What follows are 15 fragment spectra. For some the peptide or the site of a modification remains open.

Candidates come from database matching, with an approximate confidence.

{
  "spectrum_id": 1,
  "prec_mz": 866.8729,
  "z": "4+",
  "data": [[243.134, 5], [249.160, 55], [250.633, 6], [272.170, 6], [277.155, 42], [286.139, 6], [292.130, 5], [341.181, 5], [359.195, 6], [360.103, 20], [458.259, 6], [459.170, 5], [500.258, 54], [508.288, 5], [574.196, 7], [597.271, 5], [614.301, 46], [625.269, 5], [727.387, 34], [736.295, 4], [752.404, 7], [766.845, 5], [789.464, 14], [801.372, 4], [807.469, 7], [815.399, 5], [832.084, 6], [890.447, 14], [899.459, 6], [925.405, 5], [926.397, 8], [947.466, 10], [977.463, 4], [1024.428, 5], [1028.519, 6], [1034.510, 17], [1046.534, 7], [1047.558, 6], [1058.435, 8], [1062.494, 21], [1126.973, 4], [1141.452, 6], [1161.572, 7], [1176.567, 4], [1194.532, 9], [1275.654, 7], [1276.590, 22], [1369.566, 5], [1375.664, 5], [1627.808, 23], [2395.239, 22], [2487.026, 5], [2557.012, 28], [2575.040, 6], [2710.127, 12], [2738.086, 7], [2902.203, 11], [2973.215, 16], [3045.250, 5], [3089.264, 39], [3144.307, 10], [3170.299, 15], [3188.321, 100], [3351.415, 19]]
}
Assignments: 500.258 -> y4 | 250.633 -> y4 2+ | 614.301 -> y5 | 727.387 -> y6 | 890.447 -> y7 | 1034.510 -> y9 | 3089.264 -> y29 | 3188.321 -> y30 | 3351.415 -> y31 | 277.155 -> b2 | 1194.532 -> b10 | 2575.040 -> b25 | 2738.086 -> b26 | 1369.566 -> b26 2+ | 597.271 -> y5-NH3 | 3170.299 -> y30-H2O | 1126.973 -> b22-H2O 2+ | 2557.012 -> b25-H2O | 3045.250 -> b29-NH3 | 249.160 -> a2
Candidate: IYVDAVINHMC[Carbamidomethyl]GSGNPAGTSSTC[Carbamidomethyl]GSYLNPNNR with a calcium ion in place of two protons (+37.947 Da) (unlocalised) (40%); alternatively other (60%)
Measured neutral mass: 3463.462 Da

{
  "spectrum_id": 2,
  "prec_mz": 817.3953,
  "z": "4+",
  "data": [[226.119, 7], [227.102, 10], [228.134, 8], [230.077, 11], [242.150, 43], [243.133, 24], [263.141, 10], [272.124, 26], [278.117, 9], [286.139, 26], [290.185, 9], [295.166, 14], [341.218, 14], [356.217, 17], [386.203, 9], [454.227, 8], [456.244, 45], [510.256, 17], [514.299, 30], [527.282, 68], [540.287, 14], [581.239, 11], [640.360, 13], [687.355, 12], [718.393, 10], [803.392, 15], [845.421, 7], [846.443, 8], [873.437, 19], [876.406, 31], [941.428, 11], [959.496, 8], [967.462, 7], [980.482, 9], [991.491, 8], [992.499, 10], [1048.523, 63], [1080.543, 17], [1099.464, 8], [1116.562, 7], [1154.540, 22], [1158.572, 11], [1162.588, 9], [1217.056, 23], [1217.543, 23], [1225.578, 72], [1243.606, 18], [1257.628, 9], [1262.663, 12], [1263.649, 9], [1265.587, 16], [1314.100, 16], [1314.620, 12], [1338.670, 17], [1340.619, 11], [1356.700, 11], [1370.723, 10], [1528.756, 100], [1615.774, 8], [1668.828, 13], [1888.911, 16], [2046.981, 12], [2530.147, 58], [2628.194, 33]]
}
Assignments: 540.287 -> y4 | 687.355 -> y5 | 873.437 -> y6 | 1116.562 -> y8 | 1528.756 -> y12 | 510.256 -> y12 3+ | 1888.911 -> y15 | 980.482 -> y16 2+ | 2046.981 -> y17 | 1217.056 -> y20 2+ | 2530.147 -> y21 | 1265.587 -> y21 2+ | 1314.100 -> y22 2+ | 876.406 -> y22 3+ | 242.150 -> b2 | 341.218 -> b3 | 456.244 -> b4 | 527.282 -> b5 | 640.360 -> b6 | 386.203 -> y3-NH3 | 286.139 -> internal-VDA | 581.239 -> internal-PPPC[Carbamidomethyl]E
Candidate: [Carbamidomethyl]-AIVDALPPPC[Carbamidomethyl]ESAC[Carbamidomethyl]SLPTDVDKWFHQQK (75%); alternatively other (25%)
Measured neutral mass: 3265.552 Da

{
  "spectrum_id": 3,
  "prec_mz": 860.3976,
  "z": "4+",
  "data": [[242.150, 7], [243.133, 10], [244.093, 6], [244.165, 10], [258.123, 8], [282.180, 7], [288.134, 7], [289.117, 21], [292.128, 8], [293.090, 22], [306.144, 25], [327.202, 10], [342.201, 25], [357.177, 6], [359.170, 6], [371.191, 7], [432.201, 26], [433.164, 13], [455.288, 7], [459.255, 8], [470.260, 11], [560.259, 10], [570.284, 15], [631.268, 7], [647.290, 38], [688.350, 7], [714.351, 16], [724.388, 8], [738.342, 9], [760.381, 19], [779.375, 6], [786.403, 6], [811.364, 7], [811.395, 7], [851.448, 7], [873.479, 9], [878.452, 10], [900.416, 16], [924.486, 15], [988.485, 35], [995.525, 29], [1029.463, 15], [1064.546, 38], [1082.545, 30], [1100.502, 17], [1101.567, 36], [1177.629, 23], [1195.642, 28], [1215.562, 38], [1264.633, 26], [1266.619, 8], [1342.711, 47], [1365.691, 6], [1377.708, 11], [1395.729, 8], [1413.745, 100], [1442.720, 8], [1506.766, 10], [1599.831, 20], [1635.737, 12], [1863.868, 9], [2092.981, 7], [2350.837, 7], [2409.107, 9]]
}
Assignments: 1215.562 -> y10 | 1635.737 -> y13 | 1863.868 -> y15 | 2409.107 -> y20 | 371.191 -> b4 | 470.260 -> b5 | 900.416 -> b9 | 1029.463 -> b10 | 1100.502 -> y9-H2O
Candidate: SPSVVISDDEPGYDLDLFC[Carbamidomethyl]IPNHYAEDLEK via the M+1 peak (60%); alternatively other (40%)
Measured neutral mass: 3437.561 Da (M+1 peak)

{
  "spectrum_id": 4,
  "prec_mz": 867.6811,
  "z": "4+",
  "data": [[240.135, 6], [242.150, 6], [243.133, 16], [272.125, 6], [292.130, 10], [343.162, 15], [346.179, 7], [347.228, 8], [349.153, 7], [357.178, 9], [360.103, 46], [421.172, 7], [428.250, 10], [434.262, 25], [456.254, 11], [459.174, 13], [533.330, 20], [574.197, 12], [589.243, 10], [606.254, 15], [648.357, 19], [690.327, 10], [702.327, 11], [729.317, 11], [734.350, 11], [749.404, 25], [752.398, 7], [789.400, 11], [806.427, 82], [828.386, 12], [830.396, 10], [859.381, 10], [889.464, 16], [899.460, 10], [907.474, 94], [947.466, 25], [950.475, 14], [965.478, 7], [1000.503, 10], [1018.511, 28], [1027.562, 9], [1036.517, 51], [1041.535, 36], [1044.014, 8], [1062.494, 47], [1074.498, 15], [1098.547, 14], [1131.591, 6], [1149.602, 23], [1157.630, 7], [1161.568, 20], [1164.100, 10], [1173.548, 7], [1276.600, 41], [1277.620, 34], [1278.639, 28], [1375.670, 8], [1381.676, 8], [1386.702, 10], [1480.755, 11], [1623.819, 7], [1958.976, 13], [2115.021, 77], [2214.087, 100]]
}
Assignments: no assignments
Candidate: no peptide assigned
Measured neutral mass: 3466.695 Da

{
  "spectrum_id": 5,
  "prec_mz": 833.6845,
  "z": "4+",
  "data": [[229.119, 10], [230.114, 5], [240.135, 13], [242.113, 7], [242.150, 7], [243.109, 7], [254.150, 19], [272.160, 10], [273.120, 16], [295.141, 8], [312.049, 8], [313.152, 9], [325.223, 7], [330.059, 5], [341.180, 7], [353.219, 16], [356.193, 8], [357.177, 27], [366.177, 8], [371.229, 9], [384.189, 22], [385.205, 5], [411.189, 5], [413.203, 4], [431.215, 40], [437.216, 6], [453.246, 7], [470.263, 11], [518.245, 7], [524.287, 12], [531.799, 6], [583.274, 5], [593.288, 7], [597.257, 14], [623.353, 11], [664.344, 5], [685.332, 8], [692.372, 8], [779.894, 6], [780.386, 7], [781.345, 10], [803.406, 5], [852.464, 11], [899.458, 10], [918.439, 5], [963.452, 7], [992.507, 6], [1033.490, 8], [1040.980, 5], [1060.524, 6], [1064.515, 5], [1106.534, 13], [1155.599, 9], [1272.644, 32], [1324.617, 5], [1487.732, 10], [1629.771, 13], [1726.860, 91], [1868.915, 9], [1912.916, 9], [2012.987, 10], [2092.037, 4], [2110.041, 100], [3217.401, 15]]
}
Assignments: 1272.644 -> y11 | 1487.732 -> y14 | 779.894 -> y15 2+ | 1726.860 -> y17 | 899.458 -> y18 2+ | 2012.987 -> y21 | 2110.041 -> y22 | 780.386 -> y25 3+ | 272.160 -> b3 | 371.229 -> b4 | 2092.037 -> y22-H2O | 254.150 -> b3-H2O | 353.219 -> b4-H2O | 230.114 -> internal-SAA | 240.135 -> internal-AAP | 242.113 -> internal-PGS | 242.150 -> internal-AVA | 313.152 -> internal-APGS | 384.189 -> internal-PGSAA | 453.246 -> internal-PAGGAV
Candidate: LASVPAGGAVAVSAAPGSAAPAAGSAPAAAEEK[Carbamidomethyl]KDEK (10%); alternatively LASVPAGGAVAVSAAPGSAAPAAGSAPAAAEEKK[Carbamidomethyl]DEK (10%); alternatively LASVPAGGAVAVSAAPGSAAPAAGSAPAAAEEKKD[Carbamidomethyl]EK (5%); alternatively other (75%)
Positional isomers that this scan does not fully resolve.
Measured neutral mass: 3330.709 Da

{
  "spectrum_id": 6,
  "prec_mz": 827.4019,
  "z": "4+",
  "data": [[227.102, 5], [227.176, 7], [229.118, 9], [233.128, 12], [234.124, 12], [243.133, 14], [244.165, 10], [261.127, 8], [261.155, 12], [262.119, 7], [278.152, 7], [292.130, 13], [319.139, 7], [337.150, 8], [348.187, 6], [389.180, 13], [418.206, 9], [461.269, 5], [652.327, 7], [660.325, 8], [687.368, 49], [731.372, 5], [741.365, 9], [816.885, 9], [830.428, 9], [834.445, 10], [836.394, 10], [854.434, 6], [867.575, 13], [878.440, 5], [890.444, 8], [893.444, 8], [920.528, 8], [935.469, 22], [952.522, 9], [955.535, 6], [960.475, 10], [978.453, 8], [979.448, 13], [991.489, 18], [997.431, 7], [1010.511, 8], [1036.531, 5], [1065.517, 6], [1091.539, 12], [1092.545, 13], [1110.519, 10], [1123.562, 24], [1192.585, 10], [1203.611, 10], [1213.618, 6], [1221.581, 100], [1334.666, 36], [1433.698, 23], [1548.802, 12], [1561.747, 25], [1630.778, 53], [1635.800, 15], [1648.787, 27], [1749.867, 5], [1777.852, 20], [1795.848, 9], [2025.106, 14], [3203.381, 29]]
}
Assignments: 261.155 -> y2 | 348.187 -> y3 | 461.269 -> y4 | 687.368 -> y6 | 834.445 -> y7 | 935.469 -> y8 | 1036.531 -> y9 | 1123.562 -> y10 | 319.139 -> b2 | 418.206 -> b3 | 854.434 -> b6 | 991.489 -> b7 | 1433.698 -> b11 | 1561.747 -> b12 | 1648.787 -> b13 | 1795.848 -> b14 | 1630.778 -> b13-H2O | 1777.852 -> b14-H2O | 389.180 -> internal-PYQ
Candidate: [Carbamidomethyl]-FNVLHWHIVDDQSFPYQSTTFPELSNK (65%); alternatively other (35%)
Measured neutral mass: 3305.578 Da

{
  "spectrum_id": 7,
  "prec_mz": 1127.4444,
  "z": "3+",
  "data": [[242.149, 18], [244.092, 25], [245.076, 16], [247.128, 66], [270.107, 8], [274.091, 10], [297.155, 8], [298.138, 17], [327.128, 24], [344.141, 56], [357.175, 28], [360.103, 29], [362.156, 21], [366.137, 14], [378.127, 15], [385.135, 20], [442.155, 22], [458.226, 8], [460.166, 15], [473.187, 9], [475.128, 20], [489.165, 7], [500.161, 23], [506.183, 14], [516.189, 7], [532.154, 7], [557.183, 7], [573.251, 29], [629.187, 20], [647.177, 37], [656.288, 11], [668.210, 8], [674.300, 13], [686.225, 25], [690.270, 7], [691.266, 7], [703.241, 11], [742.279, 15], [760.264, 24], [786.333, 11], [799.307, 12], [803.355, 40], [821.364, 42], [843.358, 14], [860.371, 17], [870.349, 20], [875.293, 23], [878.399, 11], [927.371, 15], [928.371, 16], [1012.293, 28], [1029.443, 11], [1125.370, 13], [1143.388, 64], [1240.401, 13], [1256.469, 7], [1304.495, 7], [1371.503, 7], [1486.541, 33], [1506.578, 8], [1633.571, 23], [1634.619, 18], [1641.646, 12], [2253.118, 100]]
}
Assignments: 247.128 -> y2 | 362.156 -> y3 | 1143.388 -> y10 | 1256.469 -> y11 | 1371.503 -> y12 | 1486.541 -> y13 | 1633.571 -> y14 | 357.175 -> b3 | 458.226 -> b4 | 573.251 -> b5 | 674.300 -> b6 | 821.364 -> b7 | 878.399 -> b8 | 1506.578 -> b14 | 344.141 -> y3-H2O | 1125.370 -> y10-H2O | 656.288 -> b6-H2O | 803.355 -> b7-H2O | 860.371 -> b8-H2O | 270.107 -> internal-PGD | 327.128 -> internal-GPGD | 360.103 -> internal-DDE | 378.127 -> internal-FDD | 385.135 -> internal-PGDD | 460.166 -> internal-NETD | 473.187 -> internal-DDEI | 475.128 -> internal-DDDE | 500.161 -> internal-PGDDD | 506.183 -> internal-QFDD
Candidate: INETDTFGPGDDDEIQFDDIGDDDEDIDDI, carrying a sodium ion in place of a proton (+21.982 Da) at an undetermined site (40%); alternatively other (60%)
Measured neutral mass: 3379.311 Da

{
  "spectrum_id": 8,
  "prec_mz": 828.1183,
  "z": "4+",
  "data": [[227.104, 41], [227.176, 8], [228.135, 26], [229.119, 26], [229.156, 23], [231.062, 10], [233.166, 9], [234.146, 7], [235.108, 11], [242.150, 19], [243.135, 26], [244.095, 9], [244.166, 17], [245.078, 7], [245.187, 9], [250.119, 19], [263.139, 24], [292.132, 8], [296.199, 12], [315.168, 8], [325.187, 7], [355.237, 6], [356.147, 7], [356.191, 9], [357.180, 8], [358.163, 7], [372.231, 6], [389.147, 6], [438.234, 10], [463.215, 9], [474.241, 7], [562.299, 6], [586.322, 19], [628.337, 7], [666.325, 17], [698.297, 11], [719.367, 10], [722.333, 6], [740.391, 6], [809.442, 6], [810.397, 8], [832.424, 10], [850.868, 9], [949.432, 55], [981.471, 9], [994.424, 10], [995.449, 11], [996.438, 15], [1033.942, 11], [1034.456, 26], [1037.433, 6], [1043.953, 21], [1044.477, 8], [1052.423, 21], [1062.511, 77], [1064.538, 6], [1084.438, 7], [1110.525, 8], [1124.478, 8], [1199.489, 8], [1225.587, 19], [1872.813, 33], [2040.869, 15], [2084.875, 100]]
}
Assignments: 666.325 -> y5 | 995.449 -> y8 | 1124.478 -> y9 | 850.868 -> y15 2+ | 1872.813 -> y17 | 994.424 -> y18 2+ | 2084.875 -> y19 | 719.367 -> b6 | 949.432 -> b8 | 1062.511 -> b9 | 1225.587 -> b10 | 315.168 -> y3-H2O | 463.215 -> y4-NH3 | 1033.942 -> y19-H2O 2+
Candidate: KSDLFQDDLYPDTAGPEAALEAEEWFEGK and a potassium ion in place of a proton (+37.956 Da), position not fixed by the fragments (40%); alternatively other (60%)
Measured neutral mass: 3308.444 Da

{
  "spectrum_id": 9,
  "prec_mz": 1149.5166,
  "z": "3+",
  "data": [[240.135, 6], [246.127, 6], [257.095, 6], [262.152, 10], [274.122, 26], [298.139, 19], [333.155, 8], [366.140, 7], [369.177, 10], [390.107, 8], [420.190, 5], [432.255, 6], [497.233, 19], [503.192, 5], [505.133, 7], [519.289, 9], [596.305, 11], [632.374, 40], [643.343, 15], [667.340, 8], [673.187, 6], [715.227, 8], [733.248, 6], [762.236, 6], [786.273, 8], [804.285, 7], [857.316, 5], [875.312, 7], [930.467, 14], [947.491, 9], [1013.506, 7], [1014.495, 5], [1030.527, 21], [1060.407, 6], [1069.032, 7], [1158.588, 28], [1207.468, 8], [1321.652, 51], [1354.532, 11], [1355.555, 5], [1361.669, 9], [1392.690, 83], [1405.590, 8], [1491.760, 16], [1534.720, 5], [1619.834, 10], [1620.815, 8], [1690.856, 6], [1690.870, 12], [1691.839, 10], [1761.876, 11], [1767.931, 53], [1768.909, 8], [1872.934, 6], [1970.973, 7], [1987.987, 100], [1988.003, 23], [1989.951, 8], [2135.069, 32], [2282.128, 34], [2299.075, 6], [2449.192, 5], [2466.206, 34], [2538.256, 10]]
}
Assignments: no assignments
Candidate: unidentified
Measured neutral mass: 3445.528 Da

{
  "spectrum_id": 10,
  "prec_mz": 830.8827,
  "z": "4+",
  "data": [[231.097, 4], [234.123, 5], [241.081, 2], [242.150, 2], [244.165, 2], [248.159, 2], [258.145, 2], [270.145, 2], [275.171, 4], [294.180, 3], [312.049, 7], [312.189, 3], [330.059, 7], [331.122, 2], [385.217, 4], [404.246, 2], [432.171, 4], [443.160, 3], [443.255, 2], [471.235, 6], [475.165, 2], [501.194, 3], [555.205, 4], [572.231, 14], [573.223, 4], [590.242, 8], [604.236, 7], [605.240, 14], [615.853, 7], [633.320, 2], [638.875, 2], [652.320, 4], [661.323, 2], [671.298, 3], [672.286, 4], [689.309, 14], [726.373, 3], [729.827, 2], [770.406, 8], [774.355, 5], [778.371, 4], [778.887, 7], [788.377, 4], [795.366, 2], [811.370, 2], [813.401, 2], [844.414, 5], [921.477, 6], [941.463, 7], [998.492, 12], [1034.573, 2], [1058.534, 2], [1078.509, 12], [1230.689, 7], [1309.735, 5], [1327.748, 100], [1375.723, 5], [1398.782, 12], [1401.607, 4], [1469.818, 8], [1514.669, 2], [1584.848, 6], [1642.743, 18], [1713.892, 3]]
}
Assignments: 248.159 -> y2 | 385.217 -> y3 | 921.477 -> y8 | 1034.573 -> y9 | 1230.689 -> y11 | 615.853 -> y11 2+ | 1327.748 -> y12 | 443.255 -> y12 3+ | 1398.782 -> y13 | 1469.818 -> y14 | 1584.848 -> y15 | 1713.892 -> y16 | 811.370 -> y22 3+ | 331.122 -> b3 | 432.171 -> b4 | 590.242 -> b6 | 689.309 -> b7 | 788.377 -> b8 | 1309.735 -> y12-H2O | 1078.509 -> y20-H2O 2+ | 501.194 -> b5-H2O | 572.231 -> b6-H2O | 671.298 -> b7-H2O | 231.097 -> internal-ET | 258.145 -> internal-SAV | 294.180 -> internal-PPV | 475.165 -> internal-TEED
Candidate: [Carbamidomethyl]-GSETSAVVTEEDDDDEDAAPPVIAPRPDHTK (70%); alternatively other (30%)
Measured neutral mass: 3319.502 Da

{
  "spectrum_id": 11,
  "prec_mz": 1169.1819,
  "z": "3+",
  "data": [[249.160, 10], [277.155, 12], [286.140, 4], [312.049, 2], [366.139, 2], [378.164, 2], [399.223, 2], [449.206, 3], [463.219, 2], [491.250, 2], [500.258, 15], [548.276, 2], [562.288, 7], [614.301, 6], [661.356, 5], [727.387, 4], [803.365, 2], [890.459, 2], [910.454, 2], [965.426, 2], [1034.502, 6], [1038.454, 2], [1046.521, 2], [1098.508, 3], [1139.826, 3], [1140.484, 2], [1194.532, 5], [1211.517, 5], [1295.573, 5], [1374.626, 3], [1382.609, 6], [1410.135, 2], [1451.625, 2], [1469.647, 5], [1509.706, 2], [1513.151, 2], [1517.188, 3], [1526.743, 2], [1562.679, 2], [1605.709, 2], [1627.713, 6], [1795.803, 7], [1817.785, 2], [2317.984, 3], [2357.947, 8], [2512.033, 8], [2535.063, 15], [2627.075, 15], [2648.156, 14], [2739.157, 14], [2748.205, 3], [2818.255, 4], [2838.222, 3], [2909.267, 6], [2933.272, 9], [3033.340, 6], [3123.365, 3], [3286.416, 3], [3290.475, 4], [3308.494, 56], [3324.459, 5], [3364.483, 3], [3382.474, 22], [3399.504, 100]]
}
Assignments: 500.258 -> y4 | 614.301 -> y5 | 277.155 -> b2 | 491.250 -> b4 | 562.288 -> b5 | 661.356 -> b6 | 249.160 -> a2
Candidate: IYVDAVIN[Deamidated]HM[Oxidation]C[Carbamidomethyl]GVGAQAGQSSTC[Carbamidomethyl]GSYFNPNNR via the M+1 peak (35%); alternatively IYVDAVINHM[Oxidation]C[Carbamidomethyl]GVGAQ[Deamidated]AGQSSTC[Carbamidomethyl]GSYFNPNNR via the M+1 peak (10%); alternatively IYVDAVINHM[Oxidation]C[Carbamidomethyl]GVGAQAGQ[Deamidated]SSTC[Carbamidomethyl]GSYFNPNNR via the M+1 peak (10%); alternatively other (45%)
Measured neutral mass: 3504.524 Da (M+1 peak)

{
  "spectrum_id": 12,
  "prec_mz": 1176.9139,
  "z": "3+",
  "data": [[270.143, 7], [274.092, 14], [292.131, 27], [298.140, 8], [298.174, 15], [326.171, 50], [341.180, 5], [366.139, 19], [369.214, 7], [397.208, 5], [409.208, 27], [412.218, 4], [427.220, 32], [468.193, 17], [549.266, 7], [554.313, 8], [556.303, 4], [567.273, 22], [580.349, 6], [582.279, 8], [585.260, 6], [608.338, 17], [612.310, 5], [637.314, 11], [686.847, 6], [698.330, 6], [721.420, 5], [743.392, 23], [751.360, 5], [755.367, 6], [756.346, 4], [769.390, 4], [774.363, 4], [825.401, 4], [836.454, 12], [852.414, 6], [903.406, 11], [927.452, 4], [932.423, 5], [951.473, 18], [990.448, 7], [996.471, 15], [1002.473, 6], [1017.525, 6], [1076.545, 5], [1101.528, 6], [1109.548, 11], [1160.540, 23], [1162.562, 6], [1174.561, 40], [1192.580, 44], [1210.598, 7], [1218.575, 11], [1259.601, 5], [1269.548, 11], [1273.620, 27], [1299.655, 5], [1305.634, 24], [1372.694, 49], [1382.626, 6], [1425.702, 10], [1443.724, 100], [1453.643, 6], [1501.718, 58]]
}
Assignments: 292.131 -> y2 | 1218.575 -> y12 | 1501.718 -> y15 | 369.214 -> b4 | 932.423 -> b11 | 1174.561 -> b13 | 1273.620 -> b14 | 1372.694 -> b15 | 1443.724 -> b16 | 582.279 -> b7-H2O | 1425.702 -> b16-H2O | 298.140 -> internal-APE | 326.171 -> internal-PEV | 341.180 -> internal-PVSG | 397.208 -> internal-VAPE | 427.220 -> internal-PEVT
Candidate: LASPSGSTSSGLEVVAPEVTSAPVSGPGILDDSATIC[Carbamidomethyl] (90%)
Chemical formula: C149H246N38O58S; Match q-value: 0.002; Protein match: Transcription intermediary factor 1-beta (Trim28, Q62318); Measured neutral mass: 3527.720 Da

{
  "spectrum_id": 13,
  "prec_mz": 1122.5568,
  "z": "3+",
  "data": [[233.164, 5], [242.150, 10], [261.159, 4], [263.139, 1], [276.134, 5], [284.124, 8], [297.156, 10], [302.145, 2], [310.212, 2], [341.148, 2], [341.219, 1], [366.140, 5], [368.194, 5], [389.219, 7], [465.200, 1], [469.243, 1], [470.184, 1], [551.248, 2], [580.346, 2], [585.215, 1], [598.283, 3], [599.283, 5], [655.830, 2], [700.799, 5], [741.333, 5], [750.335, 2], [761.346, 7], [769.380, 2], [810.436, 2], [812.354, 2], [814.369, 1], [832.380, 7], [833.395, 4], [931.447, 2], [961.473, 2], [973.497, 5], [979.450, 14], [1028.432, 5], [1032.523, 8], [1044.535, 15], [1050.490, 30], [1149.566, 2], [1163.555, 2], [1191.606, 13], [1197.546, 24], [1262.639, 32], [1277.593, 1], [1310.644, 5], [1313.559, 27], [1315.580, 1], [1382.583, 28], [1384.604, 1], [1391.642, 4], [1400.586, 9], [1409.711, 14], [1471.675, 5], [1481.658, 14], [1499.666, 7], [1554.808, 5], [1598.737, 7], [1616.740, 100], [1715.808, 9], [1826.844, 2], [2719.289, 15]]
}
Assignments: 1032.523 -> y10 | 1616.740 -> y15 | 1715.808 -> y16 | 310.212 -> b3 | 580.346 -> b6 | 810.436 -> b8 | 973.497 -> b9 | 1044.535 -> b10 | 1191.606 -> b11 | 1262.639 -> b12 | 1409.711 -> b13 | 1598.737 -> y15-H2O | 1826.844 -> y17-NH3 | 233.164 -> internal-FI-CO | 242.150 -> internal-IQ | 261.159 -> internal-FI | 297.156 -> internal-PAQ | 341.148 -> internal-PQD | 341.219 -> internal-IQV | 368.194 -> internal-PAQA | 389.219 -> internal-FIQ | 465.200 -> internal-ATEY | 469.243 -> internal-PAQAT | 585.215 -> internal-PQDED | 598.283 -> internal-PAQATE
Candidate: VLPAQATEYAFAFIQVPQDEDARTDAVDSVV (90%)
Chemical formula: C150H229N37O51; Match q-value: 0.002; Protein match: Staphylococcal nuclease domain-containing protein 1 (Snd1, Q78PY7); Measured neutral mass: 3364.649 Da

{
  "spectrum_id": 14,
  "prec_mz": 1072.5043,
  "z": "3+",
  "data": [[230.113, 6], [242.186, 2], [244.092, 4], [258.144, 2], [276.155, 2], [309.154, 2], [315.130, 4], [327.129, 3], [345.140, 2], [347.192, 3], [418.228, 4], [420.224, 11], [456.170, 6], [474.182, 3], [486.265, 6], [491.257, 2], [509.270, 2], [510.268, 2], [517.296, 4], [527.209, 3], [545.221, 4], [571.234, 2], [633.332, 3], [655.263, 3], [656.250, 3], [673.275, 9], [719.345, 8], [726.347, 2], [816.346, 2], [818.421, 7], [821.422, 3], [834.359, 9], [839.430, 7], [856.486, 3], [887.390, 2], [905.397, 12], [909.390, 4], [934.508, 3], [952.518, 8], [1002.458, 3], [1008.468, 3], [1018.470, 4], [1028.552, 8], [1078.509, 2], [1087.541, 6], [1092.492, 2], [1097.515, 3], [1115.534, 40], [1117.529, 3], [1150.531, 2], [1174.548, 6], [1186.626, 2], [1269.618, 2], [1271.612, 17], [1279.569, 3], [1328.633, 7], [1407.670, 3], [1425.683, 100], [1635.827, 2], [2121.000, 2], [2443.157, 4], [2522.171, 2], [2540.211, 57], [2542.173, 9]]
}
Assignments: 276.155 -> y2 | 347.192 -> y3 | 418.228 -> y4 | 517.296 -> y5 | 719.345 -> y7 | 818.421 -> y8 | 1117.529 -> y11 | 1174.548 -> y12 | 1271.612 -> y13 | 1328.633 -> y14 | 1425.683 -> y15 | 1635.827 -> y17 | 2121.000 -> y22 | 2443.157 -> y26 | 2540.211 -> y27 | 345.140 -> b3 | 474.182 -> b4 | 545.221 -> b5 | 673.275 -> b6 | 1092.492 -> b11 | 258.144 -> y2-H2O | 1002.458 -> y10-H2O | 1407.670 -> y15-H2O | 2522.171 -> y27-H2O | 327.129 -> b3-H2O | 456.170 -> b4-H2O | 527.209 -> b5-H2O | 655.263 -> b6-H2O | 656.250 -> b6-NH3 | 244.092 -> internal-NE | 309.154 -> internal-PGPG | 315.130 -> internal-NEA | 420.224 -> internal-PPGPA
Candidate: ETNEAQPPGPAPSDDAPLPGPGPSDVSDVAAEK via the M+3 peak (99%)
Chemical formula: C136H210N36O54; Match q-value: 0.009; Protein match: Monocarboxylate transporter 10 (Slc16a10, Q3U9N9); Measured neutral mass: 3214.491 Da (M+3 peak)

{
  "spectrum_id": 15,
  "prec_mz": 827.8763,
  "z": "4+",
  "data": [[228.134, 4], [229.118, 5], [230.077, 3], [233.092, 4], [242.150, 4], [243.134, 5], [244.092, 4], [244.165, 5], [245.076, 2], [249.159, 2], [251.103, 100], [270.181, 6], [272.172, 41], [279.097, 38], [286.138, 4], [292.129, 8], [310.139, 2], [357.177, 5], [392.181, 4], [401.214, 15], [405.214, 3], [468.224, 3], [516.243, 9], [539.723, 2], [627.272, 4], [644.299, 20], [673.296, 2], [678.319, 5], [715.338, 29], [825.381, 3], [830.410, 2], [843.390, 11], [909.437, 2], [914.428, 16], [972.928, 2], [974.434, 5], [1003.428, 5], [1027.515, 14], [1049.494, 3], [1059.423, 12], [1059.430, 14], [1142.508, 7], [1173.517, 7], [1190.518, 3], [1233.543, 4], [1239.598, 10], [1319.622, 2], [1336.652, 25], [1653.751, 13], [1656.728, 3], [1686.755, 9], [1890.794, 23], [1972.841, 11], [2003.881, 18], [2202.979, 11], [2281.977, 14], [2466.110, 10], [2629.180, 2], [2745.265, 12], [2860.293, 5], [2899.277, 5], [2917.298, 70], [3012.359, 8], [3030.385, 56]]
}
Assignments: 272.172 -> y2 | 401.214 -> y3 | 516.243 -> y4 | 644.299 -> y5 | 715.338 -> y6 | 843.390 -> y7 | 914.428 -> y8 | 1027.515 -> y9 | 1239.598 -> y11 | 1336.652 -> y12 | 2745.265 -> y24 | 2860.293 -> y25 | 2917.298 -> y26 | 3030.385 -> y27 | 279.097 -> b2 | 392.181 -> b3 | 1972.841 -> b17 | 2281.977 -> b20 | 2466.110 -> b22 | 1233.543 -> b22 2+ | 627.272 -> y5-NH3 | 825.381 -> y7-H2O | 1319.622 -> y12-NH3 | 2899.277 -> y26-H2O | 3012.359 -> y27-H2O | 251.103 -> a2 | 229.118 -> internal-DL | 242.150 -> internal-QL | 244.092 -> internal-QD | 245.076 -> internal-DE | 286.138 -> internal-LGD | 310.139 -> internal-PPD
Candidate: DYLGDFIEHYAQLGPSQPPDLAQAQDEPR with a calcium ion in place of two protons (+37.947 Da); the site is not settled (90%)
Protein match: Transcriptional activator protein Pur-alpha (Pura, P42669); Measured neutral mass: 3307.476 Da

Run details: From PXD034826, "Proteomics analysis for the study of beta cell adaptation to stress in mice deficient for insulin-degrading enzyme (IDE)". Species: Mus musculus. Islets (~100 per mouse) lysed in RIPA, ethanol-precipitated, reduced/alkylated (TCEP/CAA), trypsin digested; nanoLC on 50 cm C18 column, 180 min gradient, Q Exactive Plus, top-10 data-dependent HCD, triplicate injections. Protein cleavage by trypsin. Note that fragments of known charge are reported as if singly charged.